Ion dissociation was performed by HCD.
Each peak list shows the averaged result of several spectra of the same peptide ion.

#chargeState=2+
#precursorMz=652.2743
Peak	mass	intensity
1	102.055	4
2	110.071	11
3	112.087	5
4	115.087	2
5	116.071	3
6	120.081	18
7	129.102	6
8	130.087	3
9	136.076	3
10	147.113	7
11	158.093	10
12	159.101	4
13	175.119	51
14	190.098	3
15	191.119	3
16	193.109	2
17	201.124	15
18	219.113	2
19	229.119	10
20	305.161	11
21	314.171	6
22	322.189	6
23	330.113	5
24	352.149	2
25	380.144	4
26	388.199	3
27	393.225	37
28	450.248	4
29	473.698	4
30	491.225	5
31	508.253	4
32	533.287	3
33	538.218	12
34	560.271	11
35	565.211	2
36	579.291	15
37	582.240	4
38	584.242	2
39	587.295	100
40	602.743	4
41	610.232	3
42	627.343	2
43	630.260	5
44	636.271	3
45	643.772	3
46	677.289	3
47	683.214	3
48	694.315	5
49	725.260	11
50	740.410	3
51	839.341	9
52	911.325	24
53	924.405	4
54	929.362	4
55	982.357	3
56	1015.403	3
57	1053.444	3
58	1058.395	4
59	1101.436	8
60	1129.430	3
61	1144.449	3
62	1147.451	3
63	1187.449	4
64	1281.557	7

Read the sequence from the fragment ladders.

The precursor at m/z 652.2743 with charge 2+ has a neutral mass of 1302.534 Da.

With water plus a proton (19.018) as the starting point, the y ladder from the C-terminus reads:
y1 175.119: +156.101 = R
y2 322.189: +147.070 = F
y3 393.225: +71.036 = A
y4 508.253: +115.028 = D
y5 579.291: +71.038 = A
y6 694.315: +115.024 = D
y8 924.405: +230.090 = maybe E + T, or M + V; order not shown
The last y ion falls 379.14 short of MH+, which corresponds to a gap, not read here

b ions in order from the N-terminus, measured from a proton (1.007):
b2 229.119: +228.112 = maybe D + L/I, or E + V, or M + P; order not shown
b3 380.144: +151.025 = E(+21.98)
b5 610.232: +230.088 = maybe E + T; order not shown
b6 725.260: +115.028 = D
b ion 911.325: +186.065 = maybe W, or A + D, or E + G; order not shown
b ion 982.357: +71.032 = A
b ion 1129.430: +147.073 = F
Between the last b ion and the whole peptide (MH+ - H2O): 156.10 = R

Together the steps give {228.112}E(+21.98){230.088}DADAFR, with each open stretch written as its mass.

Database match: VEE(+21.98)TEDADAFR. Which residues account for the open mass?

- VE: calculated 228.111, observed 228.112
- TE: calculated 230.090, observed 230.088
The peptide's calculated mass is 1302.534 Da.

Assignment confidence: confident, 99%
Fragment matches: 102.06 [immonium E] | 112.09 [immonium R-NH3] | 120.08 [immonium F] | 158.09 [y_1-NH3] | 175.12 [y_1] | 191.12 [int. AF-CO] | 201.12 [a_2] | 219.11 [int. AF] | 229.12 [b_2] | 305.16 [y_2-NH3] | 322.19 [y_2] | 352.15 [a_3] | 380.14 [b_3] | 393.23 [y_3] | 491.23 [y_4-NH3] | 508.25 [y_4] | 538.22 [y_9++] | 579.29 [y_5] | 582.24 [a_5] | 602.74 [y_10++] | 610.23 [b_5] | 677.29 [y_6-NH3] | 694.32 [y_6] | 725.26 [b_6] | 911.33 [b_8] | 924.41 [y_8] | 982.36 [b_9] | 1058.40 [y_9-NH3] | 1101.44 [a_10] | 1129.43 [b_10] | 1187.45 [y_10-NH3]